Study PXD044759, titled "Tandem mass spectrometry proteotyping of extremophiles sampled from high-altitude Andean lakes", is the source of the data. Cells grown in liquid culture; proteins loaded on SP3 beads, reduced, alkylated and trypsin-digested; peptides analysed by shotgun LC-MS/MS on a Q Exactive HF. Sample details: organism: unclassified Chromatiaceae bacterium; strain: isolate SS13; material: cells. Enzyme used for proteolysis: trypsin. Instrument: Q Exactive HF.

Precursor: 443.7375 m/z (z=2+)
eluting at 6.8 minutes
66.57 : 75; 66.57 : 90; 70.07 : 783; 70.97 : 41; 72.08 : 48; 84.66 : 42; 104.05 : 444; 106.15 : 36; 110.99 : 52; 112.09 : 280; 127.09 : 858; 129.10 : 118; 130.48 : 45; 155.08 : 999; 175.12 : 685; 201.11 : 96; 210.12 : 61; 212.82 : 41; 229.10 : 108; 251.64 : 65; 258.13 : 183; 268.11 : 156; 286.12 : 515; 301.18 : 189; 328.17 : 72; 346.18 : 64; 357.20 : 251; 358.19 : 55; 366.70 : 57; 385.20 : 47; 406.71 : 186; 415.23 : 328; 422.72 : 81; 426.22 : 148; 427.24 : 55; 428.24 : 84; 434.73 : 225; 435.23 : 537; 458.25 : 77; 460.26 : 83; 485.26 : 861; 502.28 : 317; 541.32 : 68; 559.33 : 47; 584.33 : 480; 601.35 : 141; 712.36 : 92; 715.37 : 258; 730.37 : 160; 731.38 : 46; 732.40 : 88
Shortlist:
#1 GPMVGNRR (fairly high)
PTMs: none
Theoretical neutral mass: 885.4603 Da
Precursor error: +0.2 ppm
Backbone bonds with an ion: 5 of 7
Residues the ladder does not order: G5-R7
Fragment matches:
70.07	P immonium
72.08	V immonium
104.05	M immonium
112.09	R-NH3 immonium
127.09	a2
155.08	b2
175.12	y1
201.11	PM-CO internal
229.10	PM internal
251.64	y4++
258.13	a3
268.11	b3-H2O
286.12	b3
301.18	y5++
328.17	PMV internal
357.20	a4
358.19	y6-NH3++
366.70	y6++
385.20	b4
406.71	y7-NH3++
415.23	y7++
427.24	VGNR internal
428.24	y3-NH3
434.73	p-H2O++
435.23	p-NH3++
485.26	y4-NH3
502.28	y4
584.33	y5-NH3
601.35	y5
712.36	b7
715.37	y6-NH3
732.40	y6